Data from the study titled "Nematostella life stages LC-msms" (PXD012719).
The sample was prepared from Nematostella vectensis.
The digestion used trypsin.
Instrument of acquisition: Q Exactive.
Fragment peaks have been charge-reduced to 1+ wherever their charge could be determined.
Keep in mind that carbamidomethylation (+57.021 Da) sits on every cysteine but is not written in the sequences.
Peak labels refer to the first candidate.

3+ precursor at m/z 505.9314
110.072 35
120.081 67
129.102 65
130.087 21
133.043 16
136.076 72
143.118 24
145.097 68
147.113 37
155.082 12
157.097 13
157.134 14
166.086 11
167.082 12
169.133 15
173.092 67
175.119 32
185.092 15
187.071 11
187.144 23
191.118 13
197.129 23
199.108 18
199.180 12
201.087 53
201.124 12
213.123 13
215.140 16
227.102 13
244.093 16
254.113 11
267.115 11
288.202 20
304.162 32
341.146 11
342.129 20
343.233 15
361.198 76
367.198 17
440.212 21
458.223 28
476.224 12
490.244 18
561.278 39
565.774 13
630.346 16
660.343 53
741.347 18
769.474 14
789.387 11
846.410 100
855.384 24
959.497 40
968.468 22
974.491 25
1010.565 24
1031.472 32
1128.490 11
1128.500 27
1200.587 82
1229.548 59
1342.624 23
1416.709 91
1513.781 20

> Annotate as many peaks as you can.
147.113,y1 +K
367.198,y3 +GY
561.278,y5 +GH
660.343,y6 +V
789.387,y7 +E
846.410,y8 +G
959.497,y9 +L
1416.709,y14
197.129,b2 +VP
458.223,b5 +SSS
129.102,y1-H2O
130.087,y1-NH3
440.212,b5-H2O
169.133,a2
110.072,imm(H)
136.076,imm(Y)

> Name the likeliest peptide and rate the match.
VPSSSVLGEVGHGYK 99%

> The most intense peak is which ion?
Ion: y8. m/z: 846.410. Corresponds to the last 8 residues (GEVGHGYK), charge 1+.

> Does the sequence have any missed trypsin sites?
None present.